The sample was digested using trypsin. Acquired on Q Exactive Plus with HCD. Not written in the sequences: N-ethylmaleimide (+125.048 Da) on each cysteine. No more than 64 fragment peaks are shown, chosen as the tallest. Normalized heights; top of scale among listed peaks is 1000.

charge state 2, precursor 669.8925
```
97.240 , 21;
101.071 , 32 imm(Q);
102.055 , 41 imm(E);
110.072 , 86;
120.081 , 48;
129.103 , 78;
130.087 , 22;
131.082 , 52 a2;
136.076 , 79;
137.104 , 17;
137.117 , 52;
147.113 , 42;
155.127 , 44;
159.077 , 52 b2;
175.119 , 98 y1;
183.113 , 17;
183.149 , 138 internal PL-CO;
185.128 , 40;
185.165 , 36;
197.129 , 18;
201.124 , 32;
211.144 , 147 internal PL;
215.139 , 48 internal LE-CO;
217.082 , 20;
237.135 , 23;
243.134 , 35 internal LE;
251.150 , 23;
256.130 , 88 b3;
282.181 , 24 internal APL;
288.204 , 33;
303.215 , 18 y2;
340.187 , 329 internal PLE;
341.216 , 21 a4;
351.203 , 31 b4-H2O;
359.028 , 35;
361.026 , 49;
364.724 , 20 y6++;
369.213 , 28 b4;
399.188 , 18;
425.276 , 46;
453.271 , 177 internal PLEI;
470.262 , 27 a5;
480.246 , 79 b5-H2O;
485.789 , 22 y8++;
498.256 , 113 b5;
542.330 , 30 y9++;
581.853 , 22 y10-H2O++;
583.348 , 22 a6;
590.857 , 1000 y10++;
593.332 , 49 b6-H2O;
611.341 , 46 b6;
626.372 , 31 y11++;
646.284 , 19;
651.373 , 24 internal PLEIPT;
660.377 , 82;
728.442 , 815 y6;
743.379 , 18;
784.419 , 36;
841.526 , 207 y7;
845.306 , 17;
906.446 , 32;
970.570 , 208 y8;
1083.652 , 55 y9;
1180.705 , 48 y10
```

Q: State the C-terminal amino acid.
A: R, that is, arginine.

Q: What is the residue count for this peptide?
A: It contains 12 residues.

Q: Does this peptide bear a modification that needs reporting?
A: Modifications to report: none.

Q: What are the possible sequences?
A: SAPLEIPTQVKR
Reliability: very strong
Other contenders: n/a